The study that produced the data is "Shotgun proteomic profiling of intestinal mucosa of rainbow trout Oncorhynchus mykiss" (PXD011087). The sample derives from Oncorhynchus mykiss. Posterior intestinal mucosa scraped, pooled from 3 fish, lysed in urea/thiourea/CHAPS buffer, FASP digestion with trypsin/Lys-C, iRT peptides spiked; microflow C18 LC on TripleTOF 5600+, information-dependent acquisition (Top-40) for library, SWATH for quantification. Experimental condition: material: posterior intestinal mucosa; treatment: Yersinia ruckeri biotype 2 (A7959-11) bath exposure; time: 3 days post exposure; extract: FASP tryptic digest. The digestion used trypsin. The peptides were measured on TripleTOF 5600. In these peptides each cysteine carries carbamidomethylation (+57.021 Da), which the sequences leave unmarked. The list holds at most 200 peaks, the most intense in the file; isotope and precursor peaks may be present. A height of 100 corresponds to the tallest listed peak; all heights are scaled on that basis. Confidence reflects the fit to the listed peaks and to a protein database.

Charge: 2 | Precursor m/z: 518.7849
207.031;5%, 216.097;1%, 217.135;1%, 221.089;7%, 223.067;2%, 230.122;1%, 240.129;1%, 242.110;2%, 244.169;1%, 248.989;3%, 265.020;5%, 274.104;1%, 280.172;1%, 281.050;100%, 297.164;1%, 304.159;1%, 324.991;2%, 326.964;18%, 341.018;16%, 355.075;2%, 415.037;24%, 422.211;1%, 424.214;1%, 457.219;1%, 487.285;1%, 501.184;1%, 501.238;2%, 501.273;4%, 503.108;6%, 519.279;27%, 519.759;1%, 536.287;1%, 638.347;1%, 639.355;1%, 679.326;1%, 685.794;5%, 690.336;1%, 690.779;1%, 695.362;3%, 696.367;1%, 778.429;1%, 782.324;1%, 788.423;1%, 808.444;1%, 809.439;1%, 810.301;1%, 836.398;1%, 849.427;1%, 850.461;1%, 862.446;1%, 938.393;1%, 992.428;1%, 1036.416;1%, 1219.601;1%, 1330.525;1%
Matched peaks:
501.273  y4
638.347  y5 +H
695.362  y6 +G
808.444  y7 +L
536.287  b5
862.446  b8 +PQT
696.367  y6 13C
Interpretation: DLLGHPQTR (prob. 0.85); or anything else (prob. 0.15)
PTMs: none | Molecular formula: C44H73N15O14 | Theoretical neutral mass: 1035.5461 Da | Error: +8.8 ppm | Cleavages seen: 5 of 8 | Neutral mass: 1035.555 Da